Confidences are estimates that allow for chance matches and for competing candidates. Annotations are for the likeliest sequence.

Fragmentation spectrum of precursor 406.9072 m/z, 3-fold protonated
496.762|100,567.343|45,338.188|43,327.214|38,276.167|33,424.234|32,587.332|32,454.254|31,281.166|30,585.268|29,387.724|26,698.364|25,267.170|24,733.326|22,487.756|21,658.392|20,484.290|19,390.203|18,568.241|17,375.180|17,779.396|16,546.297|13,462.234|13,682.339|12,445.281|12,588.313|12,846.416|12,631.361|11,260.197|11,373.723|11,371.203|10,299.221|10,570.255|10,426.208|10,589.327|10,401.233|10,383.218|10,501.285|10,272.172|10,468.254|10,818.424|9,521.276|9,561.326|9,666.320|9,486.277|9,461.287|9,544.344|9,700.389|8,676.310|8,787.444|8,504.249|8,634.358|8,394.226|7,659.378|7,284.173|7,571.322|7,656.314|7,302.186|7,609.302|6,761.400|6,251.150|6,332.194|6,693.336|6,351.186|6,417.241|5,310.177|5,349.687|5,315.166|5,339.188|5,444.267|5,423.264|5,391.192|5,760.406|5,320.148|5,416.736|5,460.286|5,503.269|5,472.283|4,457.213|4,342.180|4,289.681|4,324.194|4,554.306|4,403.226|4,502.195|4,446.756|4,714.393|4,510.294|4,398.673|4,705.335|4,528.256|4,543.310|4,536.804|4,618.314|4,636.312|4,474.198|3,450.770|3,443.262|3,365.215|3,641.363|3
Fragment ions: 332.194 is y3; 445.281 is y4; 544.344 is y5; 658.392 is y6; 446.756 is y8(2+); 327.214 is b3; 561.326 is b5; 281.166 is b5(2+); 338.188 is b6(2+); 387.724 is b7(2+); 444.267 is b8(2+); 501.285 is b9(2+); 536.804 is b10(2+); 315.166 is y3-NH3; 641.363 is y6-NH3; 543.310 is b5-H2O; 299.221 is a3; 401.233 is precursor-NH3(3+)
Plausible peptides: {"RGIPHNVLNAK": "99%"}
Mods: none
Molecular formula: C53H91N19O14
Theoretical neutral mass: 1217.6993 Da
Mass error: +0.4 ppm
Explained intensity: 21%
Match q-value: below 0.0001
Species: Myxococcus xanthus
Precursor neutral mass: 1217.700 Da
Apparently also in the isolation window: EVGRPDGSYIK, 3+, precursor 407.55. Ions: 260.197 is y2; 423.264 is y3; 510.294 is y4; 682.339 is y6; 779.396 is y7

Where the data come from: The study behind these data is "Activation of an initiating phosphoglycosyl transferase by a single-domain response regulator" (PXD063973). Species: Myxococcus xanthus DK 1622. The sample: strain: DK1622 background; material: cells. The digest was prepared with trypsin. Setup: Orbitrap Exploris 480, HCD.